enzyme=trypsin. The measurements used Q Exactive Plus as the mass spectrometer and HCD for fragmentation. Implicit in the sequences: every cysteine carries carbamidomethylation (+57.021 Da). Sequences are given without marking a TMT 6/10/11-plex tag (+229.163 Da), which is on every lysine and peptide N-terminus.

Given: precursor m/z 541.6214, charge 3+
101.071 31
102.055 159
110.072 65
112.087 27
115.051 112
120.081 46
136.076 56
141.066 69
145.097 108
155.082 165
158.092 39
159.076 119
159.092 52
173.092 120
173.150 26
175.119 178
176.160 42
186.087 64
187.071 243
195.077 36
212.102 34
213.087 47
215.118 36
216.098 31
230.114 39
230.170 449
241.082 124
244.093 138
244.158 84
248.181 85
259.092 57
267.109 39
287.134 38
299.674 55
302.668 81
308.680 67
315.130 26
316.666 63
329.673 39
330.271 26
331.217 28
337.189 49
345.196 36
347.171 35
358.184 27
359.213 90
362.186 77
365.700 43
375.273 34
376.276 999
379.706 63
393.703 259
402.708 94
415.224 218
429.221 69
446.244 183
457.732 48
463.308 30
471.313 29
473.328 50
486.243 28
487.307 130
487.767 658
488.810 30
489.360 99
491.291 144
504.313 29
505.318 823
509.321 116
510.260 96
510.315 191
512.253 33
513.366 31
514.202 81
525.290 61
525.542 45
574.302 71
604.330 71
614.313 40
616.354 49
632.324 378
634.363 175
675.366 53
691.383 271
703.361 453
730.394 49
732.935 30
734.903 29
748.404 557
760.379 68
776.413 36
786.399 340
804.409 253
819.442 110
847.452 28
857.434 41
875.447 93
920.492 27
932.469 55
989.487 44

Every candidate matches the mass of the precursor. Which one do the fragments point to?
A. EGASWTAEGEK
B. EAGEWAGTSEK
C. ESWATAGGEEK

Choose C, ESWATAGGEEK. Counting the matched b and y ions gives 7 for A, 3 for B and 15 for C.

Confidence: 99%
Ions assigned: E immonium (102.06); internal GG (115.05); internal AT-CO (145.10); internal AT-H2O (155.08); internal GE-CO (159.08); W immonium (159.09); internal AT (173.09); internal AGG (186.09); internal GE (187.07); internal TAG-H2O (212.10); internal TAG (230.11); intact tag (230.17); internal EE-H2O (241.08); internal GGE (244.09); y2-H2O++ (244.16); internal EE (259.09); internal TAGG (287.13); y3-H2O++ (308.68); internal AGGE (315.13); a1 (331.22); y4-H2O++ (337.19); b1 (359.21); y5-H2O++ (365.70); y1 (376.28); b2 (446.24); y2-H2O (487.31); y2 (505.32); a3 (604.33); b3-H2O (614.31); y3-H2O (616.35); b3 (632.32); y3 (634.36); a4 (675.37); y4 (691.38); b4 (703.36); y5-H2O (730.39); y5 (748.40); a5 (776.41); b5-H2O (786.40); b5 (804.41); y6 (819.44); a6 (847.45); b6-H2O (857.43); b6 (875.45); y7 (920.49); b7 (932.47); b8 (989.49)